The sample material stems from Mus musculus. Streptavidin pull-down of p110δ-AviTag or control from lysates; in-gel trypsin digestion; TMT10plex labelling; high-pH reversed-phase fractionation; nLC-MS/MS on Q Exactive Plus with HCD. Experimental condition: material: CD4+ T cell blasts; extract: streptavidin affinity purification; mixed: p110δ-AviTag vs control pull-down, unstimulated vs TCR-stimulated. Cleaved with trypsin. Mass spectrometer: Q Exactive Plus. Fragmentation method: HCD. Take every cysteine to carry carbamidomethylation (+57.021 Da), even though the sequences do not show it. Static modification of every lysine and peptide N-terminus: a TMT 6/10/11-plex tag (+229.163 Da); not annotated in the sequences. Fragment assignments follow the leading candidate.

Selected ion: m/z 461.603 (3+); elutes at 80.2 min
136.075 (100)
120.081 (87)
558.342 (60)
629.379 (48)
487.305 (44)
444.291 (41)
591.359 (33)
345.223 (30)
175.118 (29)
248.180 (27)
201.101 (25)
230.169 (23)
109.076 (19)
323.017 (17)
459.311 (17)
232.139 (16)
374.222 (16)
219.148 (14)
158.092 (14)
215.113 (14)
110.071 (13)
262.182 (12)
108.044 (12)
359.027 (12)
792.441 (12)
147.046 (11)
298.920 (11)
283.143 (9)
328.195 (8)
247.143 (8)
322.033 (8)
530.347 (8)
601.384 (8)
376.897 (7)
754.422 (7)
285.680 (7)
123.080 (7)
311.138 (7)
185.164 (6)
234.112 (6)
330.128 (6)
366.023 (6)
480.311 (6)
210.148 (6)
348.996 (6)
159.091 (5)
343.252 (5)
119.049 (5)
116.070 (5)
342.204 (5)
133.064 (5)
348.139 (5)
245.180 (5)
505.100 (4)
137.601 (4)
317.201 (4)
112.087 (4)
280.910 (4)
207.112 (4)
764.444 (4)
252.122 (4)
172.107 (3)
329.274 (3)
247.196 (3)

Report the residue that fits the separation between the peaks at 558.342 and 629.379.
Gap 71.037: alanine (A), residue mass 71.037.

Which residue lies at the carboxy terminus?
R = arginine.

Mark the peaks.
Y immonium: 136.075
F immonium: 120.081
b4: 558.342
b5: 629.379
b3: 487.305
y4: 444.291
y5: 591.359
y3: 345.223
y1: 175.118
tag ion: 230.169
a3: 459.311
y2: 232.139
b2: 374.222
internal FV-28: 219.148
y1-17: 158.092
y2-17: 215.113
b6: 792.441
internal YF-28: 283.143
y3-17: 328.195
internal FV: 247.143
a4: 530.347
a5: 601.384
y6: 754.422
internal YF: 311.138
b1: 317.201
R-17 immonium: 112.087
a6: 764.444

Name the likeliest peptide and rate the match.
SGLAAYFVLGR - 0.99

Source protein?
CKLF-like MARVEL transmembrane domain-containing protein 6 (Cmtm6, Q9CZ69), residues 23 to 33.

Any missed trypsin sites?
No missed sites.